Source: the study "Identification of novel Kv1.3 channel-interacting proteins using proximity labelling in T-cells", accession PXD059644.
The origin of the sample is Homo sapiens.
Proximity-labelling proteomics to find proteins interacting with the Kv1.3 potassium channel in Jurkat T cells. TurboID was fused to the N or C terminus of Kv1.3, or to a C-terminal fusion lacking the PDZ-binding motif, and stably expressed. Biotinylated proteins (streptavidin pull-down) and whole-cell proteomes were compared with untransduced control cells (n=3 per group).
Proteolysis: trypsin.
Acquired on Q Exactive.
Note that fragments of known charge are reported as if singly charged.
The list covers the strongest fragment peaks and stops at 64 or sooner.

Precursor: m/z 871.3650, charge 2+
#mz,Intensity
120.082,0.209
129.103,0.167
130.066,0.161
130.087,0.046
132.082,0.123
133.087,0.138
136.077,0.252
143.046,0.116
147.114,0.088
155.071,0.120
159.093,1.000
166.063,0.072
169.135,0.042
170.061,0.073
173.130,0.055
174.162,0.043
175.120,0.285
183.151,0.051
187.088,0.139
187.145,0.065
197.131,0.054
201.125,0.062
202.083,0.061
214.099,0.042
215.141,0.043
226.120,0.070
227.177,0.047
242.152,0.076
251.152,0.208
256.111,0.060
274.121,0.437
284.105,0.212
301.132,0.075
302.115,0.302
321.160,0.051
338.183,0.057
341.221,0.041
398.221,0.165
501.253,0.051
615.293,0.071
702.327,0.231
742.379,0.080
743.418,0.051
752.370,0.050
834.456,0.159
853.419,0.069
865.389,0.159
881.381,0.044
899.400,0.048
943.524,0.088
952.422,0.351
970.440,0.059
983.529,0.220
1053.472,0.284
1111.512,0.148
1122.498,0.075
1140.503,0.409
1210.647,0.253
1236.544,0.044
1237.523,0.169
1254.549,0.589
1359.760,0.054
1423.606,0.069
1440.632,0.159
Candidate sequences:
1. DWWNSTSYSNYYR - 0.99
Mods: none
Elemental formula: C80H100N20O25
Monoisotopic mass: 1740.7168 Da
Error: -0.8 ppm
Intensity explained: 58%
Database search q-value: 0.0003
Protein's organism: Homo sapiens
Measured neutral mass: 1740.715 Da
Residues the ladder does not order: D1-W2
Interpreted peaks: 136.077 Y immonium, 159.093 W immonium, 175.120 y1, 202.083 int. NS, 274.121 a2, 284.105 b2-H2O, 301.132 int. WN, 302.115 b2, 321.160 y2-NH3, 338.183 y2, 501.253 y3, 615.293 y4, 702.327 y5, 865.389 y6, 952.422 y7, 1053.472 y8, 1122.498 y9-H2O, 1140.503 y9, 1236.544 y10-H2O, 1237.523 y10-NH3, 1254.549 y10, 1423.606 y11-NH3, 1440.632 y11